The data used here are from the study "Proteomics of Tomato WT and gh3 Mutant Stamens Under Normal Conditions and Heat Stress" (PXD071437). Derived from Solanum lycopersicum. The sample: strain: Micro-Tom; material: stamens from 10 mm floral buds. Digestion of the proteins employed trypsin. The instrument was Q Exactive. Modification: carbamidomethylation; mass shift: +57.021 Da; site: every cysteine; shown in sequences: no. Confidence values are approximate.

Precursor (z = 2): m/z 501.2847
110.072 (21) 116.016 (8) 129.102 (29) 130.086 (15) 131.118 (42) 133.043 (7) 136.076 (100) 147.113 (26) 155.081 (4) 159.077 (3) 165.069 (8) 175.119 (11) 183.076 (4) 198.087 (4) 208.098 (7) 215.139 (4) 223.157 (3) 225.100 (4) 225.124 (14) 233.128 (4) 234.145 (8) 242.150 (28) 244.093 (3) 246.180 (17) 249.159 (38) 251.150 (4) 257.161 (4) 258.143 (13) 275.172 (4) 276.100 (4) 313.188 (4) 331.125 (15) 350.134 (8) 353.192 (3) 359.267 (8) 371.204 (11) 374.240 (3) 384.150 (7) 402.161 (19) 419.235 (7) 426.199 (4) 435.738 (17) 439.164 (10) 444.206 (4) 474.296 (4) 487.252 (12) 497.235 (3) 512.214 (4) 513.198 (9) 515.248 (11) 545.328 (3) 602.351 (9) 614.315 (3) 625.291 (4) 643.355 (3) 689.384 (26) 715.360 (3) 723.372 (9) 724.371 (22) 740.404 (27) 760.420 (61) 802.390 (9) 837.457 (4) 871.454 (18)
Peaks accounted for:
147.113: y1 +K
246.180: y2 +V
359.267: y3 +I
474.296: y4 +D
545.328: y5 +A
602.351: y6 +G
689.384: y7 +S
760.420: y8 +A
242.150: b2 +IQ
313.188: b3 +A
129.102: y1-H2O
130.086: y1-NH3
871.454: y9-NH3
435.738: y9-H2O++
225.124: b2-NH3
625.291: b7-H2O
837.457: b9-H2O
244.093: GAD internal
331.125: SGAD internal
Top candidate: IQASGADIVK (near certain)
Molecular formula: C43H76N12O15
Precursor mass error: -0.5 ppm
Intensity explained: 38%
Cleavages seen: 8 of 9
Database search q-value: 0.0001
Protein: shikimate dehydrogenase (NADP(+)) (LOC543548, O65917)
Residues: 179-188
Protein's organism: Solanum lycopersicum